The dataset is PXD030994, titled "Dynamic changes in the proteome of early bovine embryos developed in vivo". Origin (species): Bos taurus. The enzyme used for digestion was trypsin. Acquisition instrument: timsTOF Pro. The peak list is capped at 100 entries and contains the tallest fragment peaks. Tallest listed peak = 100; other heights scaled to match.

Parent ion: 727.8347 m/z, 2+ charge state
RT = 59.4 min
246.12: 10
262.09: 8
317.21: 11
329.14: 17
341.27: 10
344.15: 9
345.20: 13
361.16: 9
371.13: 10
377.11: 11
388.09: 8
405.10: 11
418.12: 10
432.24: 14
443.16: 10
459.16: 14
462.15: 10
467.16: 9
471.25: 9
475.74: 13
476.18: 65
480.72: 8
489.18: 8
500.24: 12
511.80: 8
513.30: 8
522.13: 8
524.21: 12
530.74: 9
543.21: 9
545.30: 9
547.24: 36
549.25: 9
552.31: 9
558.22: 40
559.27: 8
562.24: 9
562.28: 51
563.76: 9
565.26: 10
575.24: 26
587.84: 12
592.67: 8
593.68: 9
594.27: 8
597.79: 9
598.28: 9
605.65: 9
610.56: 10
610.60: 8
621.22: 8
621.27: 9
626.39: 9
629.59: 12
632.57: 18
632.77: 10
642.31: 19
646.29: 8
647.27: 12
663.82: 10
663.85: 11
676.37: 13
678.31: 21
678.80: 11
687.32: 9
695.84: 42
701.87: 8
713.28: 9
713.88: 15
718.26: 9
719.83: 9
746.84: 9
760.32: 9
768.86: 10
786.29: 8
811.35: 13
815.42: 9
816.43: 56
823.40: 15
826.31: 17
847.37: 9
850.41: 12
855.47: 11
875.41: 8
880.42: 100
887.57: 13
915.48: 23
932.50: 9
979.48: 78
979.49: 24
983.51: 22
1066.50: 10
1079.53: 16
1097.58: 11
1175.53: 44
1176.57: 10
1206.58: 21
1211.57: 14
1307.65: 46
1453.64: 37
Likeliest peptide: VDNM(+15.99)VGM(+15.99)LMDGLK, 90% or VDNM(+15.99)VGMLM(+15.99)DGLK, 10%
The peaks do not settle the modification site.
PTMs: oxidation on M4 and oxidation on M7
Intensity explained: 27%
Cleavages seen: 8 of 12
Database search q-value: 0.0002
Order not fixed by the main ion series: D2-N3, L8-M9, G11-K13
Peak labels under the best match:
  880.42 y8
  476.18 b4
  558.22 b5-NH3
  547.24 a5
  575.24 b5
  979.49 y9
  678.31 y12 2+
  329.14 b3
  823.40 y7
  459.16 b4-NH3
  432.24 y4
  676.37 y6
  317.21 y3
  377.11 int DNM(+15.99)
  1176.57 y11-CH4SO
  563.76 y10 2+
  646.29 y12-CH4SO 2+